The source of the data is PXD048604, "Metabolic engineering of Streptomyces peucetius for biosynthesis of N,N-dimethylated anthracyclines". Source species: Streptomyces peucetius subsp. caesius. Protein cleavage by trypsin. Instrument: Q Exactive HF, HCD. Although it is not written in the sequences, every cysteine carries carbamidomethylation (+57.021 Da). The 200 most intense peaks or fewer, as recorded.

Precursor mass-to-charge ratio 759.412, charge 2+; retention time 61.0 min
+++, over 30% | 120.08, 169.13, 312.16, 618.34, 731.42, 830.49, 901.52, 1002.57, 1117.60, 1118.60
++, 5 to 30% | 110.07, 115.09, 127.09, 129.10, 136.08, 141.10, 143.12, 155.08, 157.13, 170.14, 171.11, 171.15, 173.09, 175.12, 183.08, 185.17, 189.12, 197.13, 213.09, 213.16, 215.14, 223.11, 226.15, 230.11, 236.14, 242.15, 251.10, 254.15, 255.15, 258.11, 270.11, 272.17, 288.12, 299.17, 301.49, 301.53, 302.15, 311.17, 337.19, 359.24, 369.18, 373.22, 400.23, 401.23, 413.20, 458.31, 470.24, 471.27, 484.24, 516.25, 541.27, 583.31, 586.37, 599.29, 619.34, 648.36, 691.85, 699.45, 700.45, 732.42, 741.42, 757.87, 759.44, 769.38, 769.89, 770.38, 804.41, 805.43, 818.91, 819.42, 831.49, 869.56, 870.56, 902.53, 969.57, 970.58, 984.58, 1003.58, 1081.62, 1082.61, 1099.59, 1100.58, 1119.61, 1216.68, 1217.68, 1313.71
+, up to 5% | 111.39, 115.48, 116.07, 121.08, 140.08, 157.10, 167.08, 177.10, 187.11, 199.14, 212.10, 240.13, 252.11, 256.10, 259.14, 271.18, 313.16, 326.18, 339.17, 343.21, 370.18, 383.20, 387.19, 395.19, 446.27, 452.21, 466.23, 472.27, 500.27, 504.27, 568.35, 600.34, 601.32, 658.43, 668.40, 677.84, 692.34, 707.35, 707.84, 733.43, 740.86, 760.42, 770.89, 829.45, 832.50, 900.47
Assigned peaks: 175.12 [y1]; 272.17 [y2]; 343.21 [y3]; 400.23 [y4]; 471.27 [y5]; 618.34 [y6]; 731.42 [y7]; 830.49 [y8]; 901.52 [y9]; 1002.57 [y10]; 1117.60 [y11]; 1216.68 [y12]; 1313.71 [y13]; 302.15 [b3]; 401.23 [b4]; 516.25 [b5]; 900.47 [b9]; 255.15 [y2-NH3]; 326.18 [y3-NH3]; 383.20 [y4-NH3]; 601.32 [y6-NH3]; 984.58 [y10-H2O]; 1099.59 [y11-H2O]; 648.36 [y13-H2O++]; 599.29 [b6-H2O]; 769.38 [b8-H2O]; 177.10 [a2]; 373.22 [a4]; 127.09 [int. GP-CO]; 143.12 [int. AV-CO]; 155.08 [int. GP]; 169.13 [int. PV-CO]; 171.11 [int. AV]; 173.09 [int. TA]; 185.17 [int. VL-CO]; 197.13 [int. PV]; 213.16 [int. VL]; 254.15 [int. GPV]; 270.11 [int. DTA-H2O]; 288.12 [int. DTA]; 312.16 [int. PVD]; 369.18 [int. GPVD]; 387.19 [int. VDTA]; 413.20 [int. PVDT]; 484.24 [int. PVDTA]; 583.31 [int. PVDTAV]; 120.08 [F immonium]; 121.08 [F immonium isotope]; 170.14 [int. PV-CO isotope]; 313.16 [int. PVD isotope]; 370.18 [int. GPVD isotope]; 472.27 [y5 isotope]; 619.34 [y6 isotope]; 732.42 [y7 isotope]; 733.43 [y7 2nd isotope]; 831.49 [y8 isotope]; 902.53 [y9 isotope]; 1003.58 [y10 isotope]; 1100.58 [y11-H2O isotope]; 1118.60 [y11 isotope]; 1119.61 [y11 2nd isotope]; 1217.68 [y12 isotope]
Potential peptides: {"FGPVDTAVLFAGAPR": 0.99}
Modifications: none | Molecular formula: C71H108N18O19 | Intensity explained: 67% | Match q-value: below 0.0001